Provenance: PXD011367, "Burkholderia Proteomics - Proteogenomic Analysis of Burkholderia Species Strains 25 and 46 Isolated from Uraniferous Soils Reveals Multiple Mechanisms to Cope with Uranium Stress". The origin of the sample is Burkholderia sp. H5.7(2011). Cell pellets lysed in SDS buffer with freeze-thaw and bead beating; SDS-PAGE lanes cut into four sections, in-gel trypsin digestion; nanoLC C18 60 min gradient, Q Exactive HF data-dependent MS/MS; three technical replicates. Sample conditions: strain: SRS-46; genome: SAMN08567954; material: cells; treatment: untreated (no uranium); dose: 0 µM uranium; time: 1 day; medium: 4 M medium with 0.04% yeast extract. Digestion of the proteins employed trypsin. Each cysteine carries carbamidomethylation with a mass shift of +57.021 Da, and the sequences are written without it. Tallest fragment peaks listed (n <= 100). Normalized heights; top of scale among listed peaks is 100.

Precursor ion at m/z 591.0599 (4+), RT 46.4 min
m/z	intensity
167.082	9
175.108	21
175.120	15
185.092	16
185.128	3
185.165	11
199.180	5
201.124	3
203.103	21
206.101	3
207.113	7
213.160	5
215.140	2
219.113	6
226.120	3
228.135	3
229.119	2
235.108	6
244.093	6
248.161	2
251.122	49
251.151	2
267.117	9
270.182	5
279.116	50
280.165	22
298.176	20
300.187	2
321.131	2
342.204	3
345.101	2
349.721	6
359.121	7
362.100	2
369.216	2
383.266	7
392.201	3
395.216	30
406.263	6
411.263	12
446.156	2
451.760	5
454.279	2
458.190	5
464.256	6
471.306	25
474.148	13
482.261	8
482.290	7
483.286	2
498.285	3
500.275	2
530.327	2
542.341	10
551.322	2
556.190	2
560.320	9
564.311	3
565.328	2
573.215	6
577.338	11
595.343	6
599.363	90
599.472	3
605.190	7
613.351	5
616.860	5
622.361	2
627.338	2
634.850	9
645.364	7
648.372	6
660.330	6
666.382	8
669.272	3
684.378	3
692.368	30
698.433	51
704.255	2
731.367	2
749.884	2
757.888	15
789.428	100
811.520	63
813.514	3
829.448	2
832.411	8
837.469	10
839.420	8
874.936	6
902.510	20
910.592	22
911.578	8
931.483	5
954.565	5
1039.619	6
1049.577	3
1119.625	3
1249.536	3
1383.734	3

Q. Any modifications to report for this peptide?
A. None.

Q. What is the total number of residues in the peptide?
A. Its length is 22 residues.

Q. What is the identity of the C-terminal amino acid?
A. Arginine, written R.

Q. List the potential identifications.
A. TTPSIIAYMDDNEVLVGAPAKR
Estimated probability: 99%

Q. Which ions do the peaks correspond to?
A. 175.120 y1 | 471.306 y4 | 542.341 y5 | 599.363 y6 | 300.187 y6^2+ | 698.433 y7 | 349.721 y7^2+ | 811.520 y8 | 406.263 y8^2+ | 910.592 y9 | 1039.619 y10 | 577.338 y11^2+ | 634.850 y12^2+ | 1383.734 y13 | 692.368 y13^2+ | 757.888 y14^2+ | 839.420 y15^2+ | 874.936 y16^2+ | 931.483 y17^2+ | 203.103 b2 | 500.275 b5 | 613.351 b6 | 454.279 y4-NH3 | 185.092 b2-H2O | 482.261 b5-H2O | 595.343 b6-H2O | 666.382 b7-H2O | 829.448 b8-H2O | 175.108 a2 | 185.128 internal IA | 185.165 internal VL-CO | 201.124 internal SI | 207.113 internal AY-CO | 213.160 internal VL | 226.120 internal GAP | 228.135 internal VGA | 229.119 internal EV | 235.108 internal AY | 244.093 internal NE | 270.182 internal LVG | 280.165 internal PSI-H2O | 298.176 internal PSI | 342.204 internal EVL | 359.121 internal DNE | 362.100 internal MDD | 411.263 internal PSII | 458.190 internal DNEV | 474.148 internal DDNE | 645.364 internal PSIIAY

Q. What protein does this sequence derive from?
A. Chaperone protein DnaK (dnaK, P42373, Burkholderia cepacia), residues 35 to 56 (other genes whose proteins hold it: 1).